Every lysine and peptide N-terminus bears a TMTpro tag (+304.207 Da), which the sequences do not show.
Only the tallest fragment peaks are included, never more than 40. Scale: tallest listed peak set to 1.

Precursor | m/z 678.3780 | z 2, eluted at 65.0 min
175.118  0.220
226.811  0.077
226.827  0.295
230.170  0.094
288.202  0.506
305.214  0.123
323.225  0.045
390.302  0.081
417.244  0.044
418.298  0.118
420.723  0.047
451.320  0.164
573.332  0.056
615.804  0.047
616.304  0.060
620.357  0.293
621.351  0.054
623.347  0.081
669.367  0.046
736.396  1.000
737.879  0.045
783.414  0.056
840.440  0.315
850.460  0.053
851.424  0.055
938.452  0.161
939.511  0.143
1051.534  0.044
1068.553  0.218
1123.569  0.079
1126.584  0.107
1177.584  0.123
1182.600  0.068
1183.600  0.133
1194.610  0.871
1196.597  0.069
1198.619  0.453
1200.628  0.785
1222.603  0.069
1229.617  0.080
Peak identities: 175.118 is y(1) | 288.202 is y(2) | 417.244 is y(3) | 573.332 is y(5) | 736.396 is y(6) | 851.424 is y(7) | 938.452 is y(8) | 418.298 is b(1) | 620.357 is b(3) | 783.414 is b(4) | 840.440 is b(5) | 939.511 is b(6) | 1068.553 is b(7) | 1051.534 is b(7)-NH3 | 390.302 is a(1) | 669.367 is p-H2O++ | 305.214 is whole tag
Ranking:
1. LSDYGVQ(+0.98)LR: confident, 99%
Elemental formula: C54[13C]7H99N13[15N]2O19 | Monoisotopic mass: 1354.7417 Da | Mass error: -0.2 ppm

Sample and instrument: Digestion enzyme: trypsin. Instrument used: Orbitrap Fusion Lumos.